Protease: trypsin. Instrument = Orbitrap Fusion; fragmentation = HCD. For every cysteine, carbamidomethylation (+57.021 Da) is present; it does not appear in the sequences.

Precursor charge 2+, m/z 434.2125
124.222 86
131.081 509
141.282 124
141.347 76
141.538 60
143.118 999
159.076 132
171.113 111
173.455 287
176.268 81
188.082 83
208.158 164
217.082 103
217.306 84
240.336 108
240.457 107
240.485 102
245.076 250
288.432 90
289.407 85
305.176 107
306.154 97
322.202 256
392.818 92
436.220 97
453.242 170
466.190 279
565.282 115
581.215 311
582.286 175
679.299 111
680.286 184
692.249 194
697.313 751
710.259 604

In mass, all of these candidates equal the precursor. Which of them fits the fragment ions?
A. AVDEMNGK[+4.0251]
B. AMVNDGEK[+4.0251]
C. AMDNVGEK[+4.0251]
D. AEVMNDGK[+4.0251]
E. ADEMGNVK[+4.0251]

Answer: A (AVDEMNGK[+4.0251]).

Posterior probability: 0.99
Labelled peaks: [(143.12, "a2"), (697.31, "y6"), (322.20, "y3"), (245.08, "internal-DE"), (680.29, "y6-NH3"), (582.29, "y5"), (453.24, "y4"), (208.16, "y2"), (679.30, "y6-H2O"), (171.11, "b2"), (305.18, "y3-NH3"), (217.08, "internal-DE-CO"), (436.22, "y4-NH3")]